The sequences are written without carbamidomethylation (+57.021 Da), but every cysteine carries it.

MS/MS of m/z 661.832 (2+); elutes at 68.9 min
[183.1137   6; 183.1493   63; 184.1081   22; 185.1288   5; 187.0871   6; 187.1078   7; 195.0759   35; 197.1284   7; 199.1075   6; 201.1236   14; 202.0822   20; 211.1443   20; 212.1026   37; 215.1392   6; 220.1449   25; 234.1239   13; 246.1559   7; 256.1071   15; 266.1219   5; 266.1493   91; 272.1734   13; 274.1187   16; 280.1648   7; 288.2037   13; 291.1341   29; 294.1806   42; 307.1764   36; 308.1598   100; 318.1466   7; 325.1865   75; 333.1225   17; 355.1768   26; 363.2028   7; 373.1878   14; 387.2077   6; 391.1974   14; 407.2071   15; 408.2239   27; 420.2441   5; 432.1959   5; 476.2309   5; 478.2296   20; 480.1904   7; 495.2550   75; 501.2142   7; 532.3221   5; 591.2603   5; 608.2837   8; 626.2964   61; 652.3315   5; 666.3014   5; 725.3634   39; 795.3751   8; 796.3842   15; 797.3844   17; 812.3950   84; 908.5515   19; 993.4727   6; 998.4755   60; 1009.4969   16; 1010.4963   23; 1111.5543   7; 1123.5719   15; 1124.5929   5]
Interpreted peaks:
294.1806 y2
408.2239 y3
495.2550 y4
626.2964 y5
725.3634 y6
812.3950 y7
998.4755 y8
1111.5543 y9
212.1026 b2
325.1865 b3
391.1974 y3-17
478.2296 y4-17
608.2837 y5-18
795.3751 y7-17
195.0759 b2-17
307.1764 b3-18
308.1598 b3-17
184.1081 a2
183.1493 PI-28 internal
187.1078 SV internal
202.0822 SN internal
211.1443 PI internal
256.1071 WS-18 internal
274.1187 WS internal
318.1466 SVM internal
333.1225 MSN internal
355.1768 WSV-18 internal
373.1878 WSV internal
480.1904 MSNF internal
Best hit: NPIWSVMSNFK 0.99
Modifications: none
Intensity explained: 69%
Backbone bonds with an ion: 8 of 10
Protein match: Uncharacterized protein (LMXM_12_0710, E9ANZ8)
Position in protein: 86-96
Species: Leishmania mexicana

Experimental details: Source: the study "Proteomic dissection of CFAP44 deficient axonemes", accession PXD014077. The origin of the sample is Leishmania mexicana MHOM/GT/2001/U1103. Experimental condition: strain: MHOM/GT/2001/U1103 Cas9 T7; material: flagellar skeletons (axonemes) of promastigotes; genotype: parental (Cas9 T7); extract: detergent- and salt-insoluble flagellar skeleton fraction. The digestion used trypsin. The spectra come from Q Exactive, and fragmentation was by HCD.